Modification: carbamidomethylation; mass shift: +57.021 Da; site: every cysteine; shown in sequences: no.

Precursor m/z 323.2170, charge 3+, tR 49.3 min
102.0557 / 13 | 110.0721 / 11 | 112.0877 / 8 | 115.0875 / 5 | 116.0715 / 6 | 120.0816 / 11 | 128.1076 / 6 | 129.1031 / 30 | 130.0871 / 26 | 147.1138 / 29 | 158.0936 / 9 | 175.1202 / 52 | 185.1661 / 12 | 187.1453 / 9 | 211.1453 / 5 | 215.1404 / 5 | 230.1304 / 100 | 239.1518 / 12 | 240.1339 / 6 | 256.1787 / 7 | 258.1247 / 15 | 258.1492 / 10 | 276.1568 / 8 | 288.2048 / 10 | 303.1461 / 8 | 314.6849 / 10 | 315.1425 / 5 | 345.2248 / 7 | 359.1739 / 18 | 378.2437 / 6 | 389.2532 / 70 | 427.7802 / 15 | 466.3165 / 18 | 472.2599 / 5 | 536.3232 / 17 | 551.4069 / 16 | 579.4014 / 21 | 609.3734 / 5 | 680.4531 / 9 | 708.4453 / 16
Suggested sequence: LVRPLIEK (very high, 99%)
Modifications: none | Formula: C45H82N12O11 | Mass error: +6.8 ppm | Share of listed intensity explained: 33% | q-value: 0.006
Annotation:
imm E: 102.0557
imm R-NH3: 112.0877
y1-H2O+: 129.1031
y1-NH3+: 130.0871
y1+: 147.1138
a2+: 185.1661
y2-H2O+: 258.1492
y2+: 276.1568
y6++: 378.2437
y7++: 427.7802
b4+: 466.3165
a5+: 551.4069
b5+: 579.4014

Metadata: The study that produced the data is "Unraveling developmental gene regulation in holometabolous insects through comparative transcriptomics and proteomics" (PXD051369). The analysed material came from Bombyx mori. Sample details: material: whole animal; time: egg, freshly laid (white); stage: egg. The peptides result from digestion with trypsin. The mass spectrometer used was Orbitrap Exploris 480, with HCD as the fragmentation method.